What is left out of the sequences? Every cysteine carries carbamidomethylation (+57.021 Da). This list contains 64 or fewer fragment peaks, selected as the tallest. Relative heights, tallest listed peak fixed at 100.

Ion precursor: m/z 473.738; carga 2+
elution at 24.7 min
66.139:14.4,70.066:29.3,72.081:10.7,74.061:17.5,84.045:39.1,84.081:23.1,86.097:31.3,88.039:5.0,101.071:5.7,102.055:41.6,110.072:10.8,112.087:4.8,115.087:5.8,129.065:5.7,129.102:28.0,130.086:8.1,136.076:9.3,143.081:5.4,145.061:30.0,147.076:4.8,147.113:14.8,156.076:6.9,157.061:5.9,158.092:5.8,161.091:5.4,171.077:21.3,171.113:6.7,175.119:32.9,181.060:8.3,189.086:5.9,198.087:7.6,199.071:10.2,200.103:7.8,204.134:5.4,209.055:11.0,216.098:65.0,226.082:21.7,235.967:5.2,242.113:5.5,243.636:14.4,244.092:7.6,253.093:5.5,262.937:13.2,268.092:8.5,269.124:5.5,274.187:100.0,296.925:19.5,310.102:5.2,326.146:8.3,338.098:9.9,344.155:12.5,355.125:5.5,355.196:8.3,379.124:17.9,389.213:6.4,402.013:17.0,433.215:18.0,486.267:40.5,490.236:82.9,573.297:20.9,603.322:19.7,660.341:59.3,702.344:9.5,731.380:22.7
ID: SGAAGLGGGGSR (almost certain, 99%)
Modified residues: none
Calculated monoisotopic mass: 945.4628 Da
Order not shown by the fragments: S1-G2, G8-S11
Annotation: y1 = 175.12, y5 = 433.22, y6 = 490.24, y7 = 603.32, y8 = 660.34, y9 = 731.38, b2 = 145.06, b3 = 216.10, b5 = 344.16, y1-NH3 = 158.09, b3-H2O = 198.09, b4-H2O = 269.12, b5-H2O = 326.15, internal GAA = 200.10, immonium L/I = 86.10, immonium R-NH3 = 112.09
Probably mixed in: ENESPDVR/2 at m/z 473.22, with b2 = 244.09, y2 = 274.19, y3 = 389.21, y4 = 486.27, y5 = 573.30, y6 = 702.34

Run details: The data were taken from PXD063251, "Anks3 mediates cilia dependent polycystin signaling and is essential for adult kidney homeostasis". In terms of species, the sample is from Mus musculus. Sample conditions: strain: Pkd1 flox/flox; Pax8rtTA; TetOCre; material: primary kidney cell culture; extract: anti-Anks3 immunoprecipitate, 75 kDa gel band. Digestion: trypsin. Which instrument? Q Exactive Plus.